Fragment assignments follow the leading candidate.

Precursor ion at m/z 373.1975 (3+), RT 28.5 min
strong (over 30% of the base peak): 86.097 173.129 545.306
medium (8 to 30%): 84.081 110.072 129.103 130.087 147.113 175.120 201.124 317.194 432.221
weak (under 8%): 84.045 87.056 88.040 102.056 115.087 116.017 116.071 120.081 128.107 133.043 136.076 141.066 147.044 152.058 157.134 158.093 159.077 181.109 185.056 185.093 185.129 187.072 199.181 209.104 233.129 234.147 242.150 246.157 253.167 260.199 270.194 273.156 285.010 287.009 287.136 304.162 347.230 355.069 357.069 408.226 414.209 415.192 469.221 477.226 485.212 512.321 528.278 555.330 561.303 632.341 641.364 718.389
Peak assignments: E-H2O immonium (84.045) | L/I immonium (86.097) | E immonium (102.056) | C(cam) immonium (133.043) | y1-NH3 (158.093) | y1 (175.120) | y2 (246.157) | b2-NH3 (253.167) | b2 (270.194) | y3 (317.194) | y4 (477.226) | b4 (512.321) | b5 (641.364)
Peptide call: LRIEEC[+57.0215]AAR [secure]
PTMs: carbamidomethylation on C6
Calculated monoisotopic mass: 1116.5710 Da
Error: -0.3 ppm
Matched intensity: 23%
Bonds covered: 6 of 8
Protein: Methylmalonyl-CoA mutase, mitochondrial (MMUT, P22033)
Organism: Homo sapiens
Precursor neutral mass: 1116.571 Da
Residues whose order the peaks leave open: L1-R2, I3-E4

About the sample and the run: The sample under study is from Homo sapiens. The sample: time: 7 h; method: label-free. Digestion was done with trypsin. Fragmentation by HCD.